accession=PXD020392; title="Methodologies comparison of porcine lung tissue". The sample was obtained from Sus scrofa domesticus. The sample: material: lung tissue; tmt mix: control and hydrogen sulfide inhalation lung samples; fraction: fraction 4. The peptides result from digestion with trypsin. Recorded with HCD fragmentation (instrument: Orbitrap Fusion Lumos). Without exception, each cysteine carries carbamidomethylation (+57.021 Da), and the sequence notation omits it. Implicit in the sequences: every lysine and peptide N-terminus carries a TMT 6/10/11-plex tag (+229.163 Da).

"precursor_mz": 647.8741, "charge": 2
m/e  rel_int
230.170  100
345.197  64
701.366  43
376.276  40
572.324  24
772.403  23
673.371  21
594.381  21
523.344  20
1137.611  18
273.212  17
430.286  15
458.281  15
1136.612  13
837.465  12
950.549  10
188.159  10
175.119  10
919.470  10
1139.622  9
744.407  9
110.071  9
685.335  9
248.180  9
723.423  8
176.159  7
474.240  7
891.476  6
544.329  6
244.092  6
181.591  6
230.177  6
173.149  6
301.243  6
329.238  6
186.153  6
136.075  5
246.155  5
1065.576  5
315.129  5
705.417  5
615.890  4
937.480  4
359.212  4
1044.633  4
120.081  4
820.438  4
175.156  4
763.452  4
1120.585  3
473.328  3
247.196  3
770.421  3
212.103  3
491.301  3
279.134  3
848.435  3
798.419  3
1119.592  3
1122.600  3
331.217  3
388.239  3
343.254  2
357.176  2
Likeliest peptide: DINEAFK
Match confidence: 0.99
Formula: C53[13C]8H97N11[15N]2O17 | Calculated monoisotopic mass: 1293.7334 Da | Error: +0.2 ppm | Precursor neutral mass: 1293.734 Da
Peaks accounted for: 376.28 y1 | 523.34 y2 | 594.38 y3 | 723.42 y4 | 837.47 y5 | 950.55 y6 | 345.20 b1 | 458.28 b2 | 572.32 b3 | 701.37 b4 | 772.40 b5 | 919.47 b6 | 705.42 y4-H2O | 820.44 y5-NH3 | 430.29 a2 | 544.33 a3 | 673.37 a4 | 744.41 a5 | 891.48 a6 | 244.09 internal-NE | 315.13 internal-NEA | 357.18 internal-INE | 120.08 imm. F | 230.17 intact tag